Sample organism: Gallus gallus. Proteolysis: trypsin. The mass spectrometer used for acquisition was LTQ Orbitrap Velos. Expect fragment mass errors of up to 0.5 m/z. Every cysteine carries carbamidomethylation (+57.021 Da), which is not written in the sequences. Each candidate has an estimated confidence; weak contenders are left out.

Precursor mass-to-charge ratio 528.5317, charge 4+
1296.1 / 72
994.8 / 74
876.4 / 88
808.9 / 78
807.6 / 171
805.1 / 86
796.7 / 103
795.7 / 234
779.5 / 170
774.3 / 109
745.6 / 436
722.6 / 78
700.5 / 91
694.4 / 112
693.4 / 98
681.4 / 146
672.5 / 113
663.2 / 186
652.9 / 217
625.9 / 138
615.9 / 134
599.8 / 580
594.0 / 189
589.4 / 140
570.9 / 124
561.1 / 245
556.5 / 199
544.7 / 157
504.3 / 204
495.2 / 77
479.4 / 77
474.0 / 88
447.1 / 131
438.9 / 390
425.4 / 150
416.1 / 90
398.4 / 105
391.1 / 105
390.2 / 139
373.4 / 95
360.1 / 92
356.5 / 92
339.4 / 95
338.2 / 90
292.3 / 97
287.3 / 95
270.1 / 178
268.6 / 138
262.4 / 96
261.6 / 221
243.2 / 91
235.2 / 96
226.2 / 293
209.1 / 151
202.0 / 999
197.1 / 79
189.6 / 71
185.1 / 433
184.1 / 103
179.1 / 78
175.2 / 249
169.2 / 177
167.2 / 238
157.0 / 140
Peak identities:
ion	m/z
y1	175.2
b2-H2O	184.1
b2-NH3	185.1
b2	202.0
a3	287.3
y3	425.4
y7(2+)	438.9
y4-H2O or y8(2+)	504.3
y9(2+)	561.1
y14(3+)	570.9
y15(3+)	599.8
y11(2+)	652.9
b6	693.4
y13(2+)	774.3
y6	779.5
b14(2+)	795.7
b7	807.6
y7	876.4
Putative peptide: SNISYKNPSLMPKEPHIR
ID confidence: confident, 99%
Alternatives: none in contention
Mods: none; Error: -0.8 ppm; Cleavages seen: 12 of 17; Source protein: FACT complex subunit (A0A8V0X2U7); Protein's organism: Gallus gallus; Observed mass: 2110.098 Da; Stretches of unproven order: S1-N2, P8-S9, L10-M11, K13-E14, H16-I17